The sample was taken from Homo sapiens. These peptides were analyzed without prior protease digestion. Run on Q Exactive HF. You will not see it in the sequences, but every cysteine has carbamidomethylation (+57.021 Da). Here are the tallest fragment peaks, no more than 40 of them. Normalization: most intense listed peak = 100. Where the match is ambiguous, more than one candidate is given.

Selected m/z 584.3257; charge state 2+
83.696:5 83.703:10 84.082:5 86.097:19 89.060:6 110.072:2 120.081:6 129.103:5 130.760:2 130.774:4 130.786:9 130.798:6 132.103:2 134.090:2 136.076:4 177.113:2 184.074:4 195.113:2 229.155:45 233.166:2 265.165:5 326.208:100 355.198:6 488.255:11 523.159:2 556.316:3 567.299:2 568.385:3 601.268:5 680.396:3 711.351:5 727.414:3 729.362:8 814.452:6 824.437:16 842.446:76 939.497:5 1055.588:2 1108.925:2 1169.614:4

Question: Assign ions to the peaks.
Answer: y1 +L at 132.103, y2 +P at 229.155, y3 +P at 326.208, y7 at 680.396, b4 at 488.255, b7 +PGS at 729.362, b8 +L at 842.446, b9 +P at 939.497, b5-H2O at 567.299, b7-H2O at 711.351, b8-H2O at 824.437, a8 at 814.452, int. PP at 195.113, int. PGSL at 355.198, imm. K-NH3 at 84.082, imm. L/I at 86.097

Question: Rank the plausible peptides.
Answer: KLMDPGSLPPL 0.99